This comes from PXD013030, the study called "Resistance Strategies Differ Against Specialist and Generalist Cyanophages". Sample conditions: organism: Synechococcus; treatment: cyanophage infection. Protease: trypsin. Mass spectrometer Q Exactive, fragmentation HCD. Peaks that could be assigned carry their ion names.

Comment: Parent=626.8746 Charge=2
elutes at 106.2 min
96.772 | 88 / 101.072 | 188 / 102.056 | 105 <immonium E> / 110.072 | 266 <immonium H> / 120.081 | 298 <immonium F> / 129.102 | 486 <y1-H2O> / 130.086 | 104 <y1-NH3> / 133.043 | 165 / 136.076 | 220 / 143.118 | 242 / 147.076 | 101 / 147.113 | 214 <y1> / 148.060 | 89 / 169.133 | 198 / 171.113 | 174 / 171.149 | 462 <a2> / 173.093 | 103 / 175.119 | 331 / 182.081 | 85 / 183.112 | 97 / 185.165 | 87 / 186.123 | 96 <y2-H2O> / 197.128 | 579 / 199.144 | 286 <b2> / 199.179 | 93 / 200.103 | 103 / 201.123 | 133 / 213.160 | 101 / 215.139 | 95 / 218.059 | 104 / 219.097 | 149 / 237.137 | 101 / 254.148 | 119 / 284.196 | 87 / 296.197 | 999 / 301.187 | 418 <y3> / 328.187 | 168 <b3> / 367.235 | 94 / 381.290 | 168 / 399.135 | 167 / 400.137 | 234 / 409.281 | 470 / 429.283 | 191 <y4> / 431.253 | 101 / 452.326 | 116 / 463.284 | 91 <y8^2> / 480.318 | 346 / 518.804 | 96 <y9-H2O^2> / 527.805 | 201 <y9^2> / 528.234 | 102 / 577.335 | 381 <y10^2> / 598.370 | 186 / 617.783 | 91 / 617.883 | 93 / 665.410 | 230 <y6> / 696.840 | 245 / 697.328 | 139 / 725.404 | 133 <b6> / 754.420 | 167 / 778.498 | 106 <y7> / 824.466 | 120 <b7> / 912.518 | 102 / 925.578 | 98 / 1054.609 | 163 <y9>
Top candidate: VVEFLHVKPGK
Posterior probability: 99%
Formula: C60H97N15O14; Calculated monoisotopic mass: 1251.7339 Da; Precursor error: +0.6 ppm; Bond coverage: 9 of 10; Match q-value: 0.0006; Observed mass: 1251.735 Da; Stretches of unproven order: P9-G10